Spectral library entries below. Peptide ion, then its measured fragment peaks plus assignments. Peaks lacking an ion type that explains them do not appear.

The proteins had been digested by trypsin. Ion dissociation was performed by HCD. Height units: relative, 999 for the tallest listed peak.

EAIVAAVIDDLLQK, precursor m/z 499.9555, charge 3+
143.118	75	int VA-CO
147.113	88	y1
171.113	131	int VA
201.087	178	b2
201.123	72	int ID-CO
229.118	143	int ID
242.150	289	int LQ
257.161	189	y2-H2O
258.144	324	y2-NH3
275.171	249	y2
284.197	107	int AIV
296.161	89	b3-H2O
314.170	122	b3
344.145	540	int IDD
355.235	118	int LLQ
388.255	238	y3
395.229	303	b4-H2O
413.239	80	b4
457.230	284	int IDDL
466.266	382	b5-H2O
484.275	159	b5
527.320	97	a6
537.302	172	b6-H2O
555.313	315	b6
616.366	318	y5
714.372	86	y6-NH3
731.393	999	y6
844.478	461	y7
Probability correct: 99%